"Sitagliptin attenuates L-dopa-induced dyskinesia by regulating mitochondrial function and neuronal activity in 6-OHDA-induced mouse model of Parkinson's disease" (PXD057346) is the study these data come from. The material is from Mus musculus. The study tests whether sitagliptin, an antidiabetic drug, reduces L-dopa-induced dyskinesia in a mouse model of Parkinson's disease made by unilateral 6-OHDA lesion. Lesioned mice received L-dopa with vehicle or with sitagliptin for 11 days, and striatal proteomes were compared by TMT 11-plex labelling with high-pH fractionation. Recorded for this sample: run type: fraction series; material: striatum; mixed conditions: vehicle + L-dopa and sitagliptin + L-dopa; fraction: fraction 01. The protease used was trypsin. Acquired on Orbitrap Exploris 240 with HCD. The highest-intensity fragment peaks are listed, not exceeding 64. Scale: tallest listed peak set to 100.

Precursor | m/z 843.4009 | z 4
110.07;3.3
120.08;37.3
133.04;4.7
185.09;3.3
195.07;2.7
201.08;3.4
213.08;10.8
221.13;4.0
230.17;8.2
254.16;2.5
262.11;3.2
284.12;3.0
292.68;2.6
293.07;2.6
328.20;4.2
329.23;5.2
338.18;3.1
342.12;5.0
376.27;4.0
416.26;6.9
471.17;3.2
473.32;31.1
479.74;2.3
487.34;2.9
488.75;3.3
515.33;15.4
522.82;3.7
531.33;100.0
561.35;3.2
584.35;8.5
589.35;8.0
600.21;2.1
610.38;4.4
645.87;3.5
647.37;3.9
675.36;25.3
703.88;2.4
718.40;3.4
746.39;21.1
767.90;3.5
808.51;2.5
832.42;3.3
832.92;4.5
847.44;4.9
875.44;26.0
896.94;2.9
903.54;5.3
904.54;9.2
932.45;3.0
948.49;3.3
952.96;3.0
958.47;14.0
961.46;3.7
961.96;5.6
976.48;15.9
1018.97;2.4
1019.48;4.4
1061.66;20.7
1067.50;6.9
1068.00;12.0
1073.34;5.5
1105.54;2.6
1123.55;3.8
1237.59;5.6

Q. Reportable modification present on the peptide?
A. Yes, the peptide has a TMT 6/10/11-plex tag on the N-terminus, carbamidomethylation on C4 and a TMT 6/10/11-plex tag on K25.

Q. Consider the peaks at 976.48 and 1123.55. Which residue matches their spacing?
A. A residue mass of 147.07, that of phenylalanine (F), matches the observed gap of 147.07.

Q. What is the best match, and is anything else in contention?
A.
* (+229.16)-VSVC(+57.02)AETFNPDEEEEDNDPRVVHPK(+229.16) (very strong, 99%)

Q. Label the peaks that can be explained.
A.
mz,ion
110.07,Imm-H
120.08,Imm-F
133.04,Imm-C(cam)
185.09,int. PD-CO
201.08,int. AE
213.08,int. PD
230.17,tag ion
254.16,int. PR
262.11,int. FN
329.23,b1
342.12,int. PDE
376.27,y1
416.26,b2
471.17,int. PDEE
473.32,y2
487.34,a3
515.33,b3
522.82,y7-NH3(2+)
531.33,y7(2+)
589.35,int. PRVVH
600.21,int. PDEEE
610.38,y3
645.87,y9(2+)
647.37,a4
675.36,b4
718.40,a5
746.39,b5
767.90,y11(2+)
808.51,y5
832.42,y12(2+)
832.92,y12(2+) isotope
847.44,a6
875.44,b6
896.94,y13(2+)
948.49,a7
958.47,b7-H2O
961.46,y14(2+)
961.96,y14(2+) isotope
976.48,b7
1018.97,y15(2+)
1019.48,y15(2+) isotope
1061.66,y7
1067.50,y16(2+)
1068.00,y16(2+) isotope
1105.54,b8-H2O
1123.55,b8
1237.59,b9

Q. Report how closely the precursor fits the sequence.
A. theoretical_mz=843.4120; error=-13.2 ppm.

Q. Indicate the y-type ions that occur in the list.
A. y1, y2, y3, y5, y7, y9, y11, y12, y13, y14, y15 and y16.

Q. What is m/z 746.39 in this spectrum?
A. The annotation at m/z 746.39 is b5, which stands for the first 5 residues (VSVCA), charge 1+.

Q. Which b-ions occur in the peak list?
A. b1, b2, b3, b4, b5, b6, b7, b8 and b9.